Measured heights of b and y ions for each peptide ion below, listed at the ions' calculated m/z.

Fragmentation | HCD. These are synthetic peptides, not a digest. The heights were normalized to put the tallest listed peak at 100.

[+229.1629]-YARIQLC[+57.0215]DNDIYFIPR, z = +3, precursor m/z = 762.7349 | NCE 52
- 175.119 100 "y1"
- 193.132 2 "y3++"
- 272.172 88 "y2"
- 310.690 28 "b3++"
- 367.232 4 "b4++"
- 385.256 10 "y3"
- 393.234 67 "b1"
- 431.261 19 "b5++"
- 462.253 3 "y7++"
- 464.271 46 "b2"
- 487.803 6 "b6++"
- 532.324 12 "y4"
- 567.818 4 "b7++"
- 620.372 6 "b3"
- 625.332 29 "b8++"
- 682.353 8 "b9++"
- 695.388 11 "y5"
- 733.456 10 "b4"
- 739.867 31 "b10++"
- 808.472 11 "y6"
- 861.514 4 "b5"
- 923.499 2 "y7"
- 1249.656 8 "b8"
- 1478.726 2 "b10"

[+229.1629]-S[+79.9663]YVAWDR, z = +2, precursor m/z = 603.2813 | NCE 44
- 175.119 100 "y1"
- 290.146 7 "y2"
- 397.169 9 "b1"
- 476.225 7 "y3"
- 547.262 13 "y4"
- 646.331 6 "y5"
- 659.300 7 "b3"
- 730.337 3 "b4"
- 809.394 6 "y6"

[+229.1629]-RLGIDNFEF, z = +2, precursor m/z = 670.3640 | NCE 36
- 166.086 14 "y1"
- 295.129 2 "y2"
- 335.234 2 "b4++"
- 386.271 5 "b1"
- 392.748 100 "b5++"
- 449.769 37 "b6++"
- 499.355 1 "b2"
- 523.303 16 "b7++"
- 556.377 3 "b3"
- 587.825 29 "b8++"
- 669.461 3 "b4"
- 784.488 25 "b5"
- 898.531 29 "b6"
- 1045.599 5 "b7"
- 1174.642 4 "b8"

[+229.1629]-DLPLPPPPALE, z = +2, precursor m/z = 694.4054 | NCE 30
- 148.060 4 "y1"
- 261.145 12 "y2"
- 345.197 4 "b1"
- 429.234 4 "y4"
- 458.281 15 "b2"
- 526.287 25 "y5"
- 555.334 9 "b3"
- 623.340 16 "y6"
- 668.418 100 "b4"
- 720.393 24 "y7"
- 765.471 15 "b5"
- 862.524 3 "b6"
- 1127.666 2 "b9"

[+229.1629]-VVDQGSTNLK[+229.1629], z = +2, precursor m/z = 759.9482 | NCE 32
- 329.239 75 "b1"
- 376.276 61 "y1"
- 428.307 33 "b2"
- 489.360 13 "y2"
- 543.334 100 "b3"
- 603.403 16 "y3"
- 671.393 17 "b4"
- 704.450 15 "y4"
- 791.482 7 "y5"
- 815.446 6 "b6"
- 848.504 26 "y6"
- 916.494 7 "b7"
- 976.562 51 "y7"
- 1030.537 12 "b8"
- 1091.589 27 "y8"
- 1143.621 11 "b9"
- 1190.658 34 "y9"

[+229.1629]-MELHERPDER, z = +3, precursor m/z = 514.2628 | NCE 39
- 175.119 33 "y1"
- 258.624 1 "y4++"
- 304.162 100 "y2"
- 336.675 3 "y5++"
- 361.211 6 "b1"
- 370.702 8 "b4++"
- 401.196 1 "y6++"
- 435.223 4 "b5++"
- 490.253 28 "b2"
- 513.274 6 "b6++"
- 516.241 11 "y4"
- 526.268 5 "y8++"
- 561.800 1 "b7++"
- 590.789 2 "y9++"
- 603.337 23 "b3"
- 619.313 52 "b8++"
- 672.342 1 "y5"
- 683.835 5 "b9++"
- 740.396 4 "b4"
- 869.439 3 "b5"

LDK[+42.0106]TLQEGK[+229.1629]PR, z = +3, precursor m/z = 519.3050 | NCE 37
- 175.119 10 "y1"
- 229.118 9 "b2"
- 272.172 10 "y2"
- 343.729 22 "y4++"
- 399.224 10 "b3"
- 408.250 8 "y5++"
- 472.280 28 "y6++"
- 500.271 3 "b4"
- 528.822 49 "y7++"
- 579.346 100 "y8++"
- 664.398 57 "y9++"
- 686.451 7 "y4"
- 721.912 72 "y10++"
- 815.494 5 "y5"
- 943.552 5 "y6"
- 1056.636 4 "y7"

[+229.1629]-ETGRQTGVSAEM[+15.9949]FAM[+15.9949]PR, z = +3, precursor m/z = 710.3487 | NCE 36
- 175.119 23 "y1"
- 272.172 38 "y2"
- 337.195 37 "b4++"
- 359.213 21 "b1"
- 401.224 11 "b5++"
- 451.748 6 "b6++"
- 460.260 6 "b2"
- 480.259 11 "b7++"
- 490.244 11 "y4"
- 517.282 10 "b3"
- 529.793 18 "b8++"
- 573.309 52 "b9++"
- 608.828 35 "b10++"
- 637.313 15 "y5"
- 673.349 100 "b11++"
- 746.867 41 "b12++"
- 820.401 20 "b13++"
- 855.920 26 "b14++"
- 885.917 4 "y16++"
- 929.437 7 "b15++"
- 1058.579 6 "b8"
- 1071.460 8 "y9"
- 1216.648 5 "b10"
- 1345.691 5 "b11"

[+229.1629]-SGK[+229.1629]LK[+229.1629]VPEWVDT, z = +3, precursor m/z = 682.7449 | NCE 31
- 120.066 15 "y1"
- 235.092 35 "y2"
- 317.202 5 "b1"
- 366.244 10 "b3++"
- 422.786 10 "b4++"
- 520.240 5 "y4"
- 601.415 45 "b5++"
- 650.950 100 "b6++"
- 746.336 15 "y6"
- 763.997 35 "b8++"
- 857.037 30 "b9++"
- 906.571 15 "b10++"
- 964.085 10 "b11++"

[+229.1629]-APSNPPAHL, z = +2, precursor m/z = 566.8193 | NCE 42
- 269.161 32 "y2"
- 301.207 33 "b1"
- 340.198 2 "y3"
- 398.260 2 "b2"
- 437.251 6 "y4"
- 485.292 13 "b3"
- 534.303 17 "y5"
- 599.335 100 "b4"
- 696.388 9 "b5"
- 793.441 1 "b6"
- 832.431 1 "y8"
- 864.478 10 "b7"

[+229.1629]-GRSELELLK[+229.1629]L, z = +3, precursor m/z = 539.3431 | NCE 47
- 132.102 5 "y1"
- 222.150 22 "b2++"
- 265.666 8 "b3++"
- 287.192 5 "b1"
- 330.187 52 "b4++"
- 386.729 11 "b5++"
- 443.293 6 "b2"
- 451.251 100 "b6++"
- 489.360 72 "y2"
- 507.793 24 "b7++"
- 530.325 4 "b3"
- 564.335 10 "b8++"
- 602.444 38 "y3"
- 659.367 11 "b4"
- 715.528 13 "y4"
- 772.451 5 "b5"
- 844.570 7 "y5"
- 901.494 35 "b6"
- 957.655 2 "y6"
- 1014.578 11 "b7"
- 1127.662 5 "b8"